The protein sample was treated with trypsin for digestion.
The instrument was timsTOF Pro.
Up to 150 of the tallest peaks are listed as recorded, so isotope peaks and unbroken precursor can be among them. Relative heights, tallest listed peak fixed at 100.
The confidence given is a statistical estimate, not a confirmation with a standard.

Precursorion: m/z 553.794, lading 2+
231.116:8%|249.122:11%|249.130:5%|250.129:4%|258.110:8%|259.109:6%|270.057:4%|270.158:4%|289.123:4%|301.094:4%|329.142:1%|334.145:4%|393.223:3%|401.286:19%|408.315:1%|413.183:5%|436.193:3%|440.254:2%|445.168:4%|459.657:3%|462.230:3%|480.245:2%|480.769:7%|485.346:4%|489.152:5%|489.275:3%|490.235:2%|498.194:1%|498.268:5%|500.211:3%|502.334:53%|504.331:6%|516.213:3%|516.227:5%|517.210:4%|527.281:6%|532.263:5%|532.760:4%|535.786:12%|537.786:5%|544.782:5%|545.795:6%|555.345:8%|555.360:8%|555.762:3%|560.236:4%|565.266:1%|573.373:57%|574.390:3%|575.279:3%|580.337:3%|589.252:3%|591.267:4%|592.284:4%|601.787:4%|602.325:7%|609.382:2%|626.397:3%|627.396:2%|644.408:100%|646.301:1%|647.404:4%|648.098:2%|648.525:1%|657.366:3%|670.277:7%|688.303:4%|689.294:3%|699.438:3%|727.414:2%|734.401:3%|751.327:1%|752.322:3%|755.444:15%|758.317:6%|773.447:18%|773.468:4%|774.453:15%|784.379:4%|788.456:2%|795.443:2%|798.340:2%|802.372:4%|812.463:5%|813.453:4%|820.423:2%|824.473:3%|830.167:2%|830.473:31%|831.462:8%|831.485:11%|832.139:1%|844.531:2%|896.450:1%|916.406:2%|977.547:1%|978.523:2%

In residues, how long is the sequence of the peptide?
The peptide is 10 residues long.

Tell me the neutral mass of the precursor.
1105.573 Da, which is the difference m/z − 1.00728 multiplied by 2.

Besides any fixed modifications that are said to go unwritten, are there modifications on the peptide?
No, none to report.

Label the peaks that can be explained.
249.122 = a2 | 258.110 = internal GEA | 259.109 = b2-H2O | 334.145 = b3 | 401.286 = y3 | 445.168 = b4-H2O | 489.275 = y9++ | 502.334 = y4 | 516.213 = b5-H2O | 544.782 = precursor-H2O++ | 573.373 = y5 | 626.397 = y6-H2O | 627.396 = y6-H2O M+1 | 644.408 = y6 | 688.303 = b7-H2O | 755.444 = y7-H2O | 773.447 = y7 | 774.453 = y7 M+1 | 812.463 = y8-H2O | 813.453 = y8-NH3 | 830.473 = y8 | 977.547 = y9

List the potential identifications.
EFGEAATILR
Posterior probability: 0.99

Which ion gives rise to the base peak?
The peak at m/z 644.408 is y6: the last 6 residues (AATILR), charge 1+.

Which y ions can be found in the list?
y3, y4, y5, y6, y7, y8 and y9.

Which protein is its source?
Oligosaccharide translocase/flippase (CCNA_00467, A0A0H3C5Y2), residues 319 to 328.